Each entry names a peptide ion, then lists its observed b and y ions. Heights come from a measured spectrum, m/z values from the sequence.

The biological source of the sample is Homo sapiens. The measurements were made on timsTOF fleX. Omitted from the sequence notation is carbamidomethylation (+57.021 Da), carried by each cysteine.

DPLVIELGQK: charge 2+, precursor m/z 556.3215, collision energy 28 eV
326.171 164 b3
332.193 117 y3
425.239 225 b4
445.277 171 y4
538.324 105 b5
574.320 232 y5
667.366 100 b6
687.404 999 y6
780.450 85 b7
786.472 742 y7
837.472 100 b8
899.556 364 y8
965.530 27 b9
996.609 117 y9

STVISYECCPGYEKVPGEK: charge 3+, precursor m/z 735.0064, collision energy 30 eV
401.239 389 b4
430.230 831 y4
488.271 715 b5
552.290 641 y10++
632.306 736 y11++
651.335 347 b6
712.321 946 y12++
776.842 999 y13++
780.377 252 b7
858.374 442 y14++
901.890 757 y15++
958.432 757 y16++
1007.966 694 y17++
1103.573 463 y10
1674.714 95 b14

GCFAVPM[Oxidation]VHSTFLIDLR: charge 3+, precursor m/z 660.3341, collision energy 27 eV
365.128 407 b3
436.165 699 b4
516.314 619 y4
535.233 469 b5
722.884 628 y12++
772.419 769 y13++
779.321 256 b7
807.937 477 y14++
877.514 221 y7
878.390 557 b8
881.471 999 y15++
964.546 699 y8
1101.605 203 y9

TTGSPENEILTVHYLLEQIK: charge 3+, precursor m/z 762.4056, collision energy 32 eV
347.156 398 b4
388.255 346 y3
517.298 477 y4
522.298 522 y8++
571.832 222 y9++
573.251 366 b6
622.356 483 y10++
630.382 281 y5
678.898 640 y11++
687.294 392 b7
735.440 418 y12++
743.466 424 y6
816.337 477 b8
856.983 196 y14++
906.529 333 y7
970.030 516 y16++
1013.546 385 y17++
1042.057 999 y18++
1042.505 281 b10
1043.588 131 y8
1092.581 281 y19++
1243.704 170 y10

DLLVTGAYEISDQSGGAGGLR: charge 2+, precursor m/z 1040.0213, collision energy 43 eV
288.203 649 y2
342.202 537 b3
345.224 762 y3
402.246 712 y4
441.271 837 b4
473.283 724 y5
530.305 462 y6
542.318 999 b5
587.326 837 y7
599.340 612 b6
670.377 749 b7
674.358 699 y8
802.417 887 y9
833.440 637 b8
917.444 125 y10
962.483 512 b9
1004.476 587 y11
1075.567 412 b10
1117.560 275 y12
1162.599 250 b11
1246.602 500 y13
1409.666 624 y14
1480.703 412 y15
1537.724 225 y16
1638.772 250 y17

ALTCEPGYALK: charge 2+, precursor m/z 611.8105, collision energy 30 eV
260.197 225 y2
286.176 178 b3
446.207 312 b4
551.319 79 y5
575.249 221 b5
648.372 999 y6
729.324 162 b7
777.414 533 y7
892.387 158 b8
937.445 454 y8
963.424 39 b9
1038.492 371 y9
1151.577 36 y10

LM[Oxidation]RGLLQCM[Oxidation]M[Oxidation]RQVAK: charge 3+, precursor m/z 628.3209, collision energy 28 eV
592.273 340 y9++
648.815 679 y10++
705.357 737 y11++
733.867 407 y12++
811.918 999 y13++
885.436 611 y14++
1296.622 330 y10

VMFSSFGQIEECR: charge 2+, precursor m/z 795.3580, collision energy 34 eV
378.185 731 b3
464.192 388 y3
465.217 164 b4
593.235 895 y4
699.317 865 b6
706.319 999 y5
756.339 895 b7
834.377 388 y6
891.399 984 y7
997.481 522 b9
1038.467 611 y8
1126.524 477 b10
1212.531 462 y10

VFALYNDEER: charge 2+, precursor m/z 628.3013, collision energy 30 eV
247.144 400 b2
318.181 186 b3
431.265 213 b4
433.204 107 y3
548.231 182 y4
594.329 258 b5
662.274 329 y5
825.337 999 y6
938.421 235 y7
1009.458 440 y8
1156.527 133 y9

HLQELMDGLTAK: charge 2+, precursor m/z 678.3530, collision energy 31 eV
379.209 746 b3
489.303 455 y5
752.376 114 b6
867.403 417 b7
924.424 430 b8
977.497 999 y9
1037.508 822 b9
1105.556 455 y10
1138.556 873 b10
1209.593 898 b11
1218.640 430 y11

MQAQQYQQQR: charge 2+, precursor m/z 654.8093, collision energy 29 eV
459.202 617 b4
722.358 999 y5
750.324 823 b6
850.417 940 y6
978.475 823 y7

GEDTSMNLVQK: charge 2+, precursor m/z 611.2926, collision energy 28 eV
275.171 549 y2
302.098 637 b3
403.146 571 b4
601.367 483 y5
732.407 999 y6
735.261 143 b7
819.439 801 y7
848.345 494 b8
920.487 110 y8
947.414 99 b9
1035.514 758 y9
1075.472 845 b10

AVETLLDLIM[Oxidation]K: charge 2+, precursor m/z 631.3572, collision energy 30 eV
300.155 483 b3
401.203 550 b4
407.232 220 y3
514.287 643 b5
520.316 542 y4
627.371 576 b6
635.343 254 y5
748.427 999 y6
855.482 161 b8
861.511 686 y7
962.559 406 y8
968.566 533 b9
1091.602 423 y9
1115.602 356 b10
1190.670 339 y10